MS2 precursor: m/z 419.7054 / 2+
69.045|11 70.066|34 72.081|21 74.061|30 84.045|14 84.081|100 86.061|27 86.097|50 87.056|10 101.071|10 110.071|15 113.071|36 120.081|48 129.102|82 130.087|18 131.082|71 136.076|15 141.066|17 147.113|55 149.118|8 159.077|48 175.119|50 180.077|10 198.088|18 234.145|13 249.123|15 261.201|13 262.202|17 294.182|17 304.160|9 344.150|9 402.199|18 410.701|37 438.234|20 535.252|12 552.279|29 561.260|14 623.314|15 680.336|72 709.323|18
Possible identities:
- GTGANGSFK, 0.99
Monoisotopic mass: 837.3981 Da
Mass error: -2.2 ppm
Matched intensity: 62%
Cleavages seen: 6 of 8
From protein: Histone H1.10 (H1-10, Q92522)
Taxon: Homo sapiens
Order not shown by the fragments: G1-T2, G6-S7
Assignments:
m/z 147.113: y1 +K
m/z 294.182: y2 +F
m/z 438.234: y4 +GS
m/z 552.279: y5 +N
m/z 623.314: y6 +A
m/z 680.336: y7 +G
m/z 159.077: b2 +GT
m/z 129.102: y1-H2O
m/z 130.087: y1-NH3
m/z 535.252: y5-NH3
m/z 141.066: b2-H2O
m/z 198.088: b3-H2O
m/z 131.082: a2
m/z 410.701: prec-H2O++
m/z 74.061: imm(T)
m/z 84.081: imm(K-NH3)
m/z 87.056: imm(N)
m/z 120.081: imm(F)

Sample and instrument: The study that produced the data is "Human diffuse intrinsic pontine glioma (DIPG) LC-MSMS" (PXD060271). The sample comes from Homo sapiens. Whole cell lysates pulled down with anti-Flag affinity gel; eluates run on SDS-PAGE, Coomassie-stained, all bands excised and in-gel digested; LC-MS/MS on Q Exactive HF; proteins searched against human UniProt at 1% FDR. Conditions of this sample: material: cells; extract: anti-Flag immunoprecipitation. The digest was prepared with trypsin. Setup: Q Exactive HF, HCD.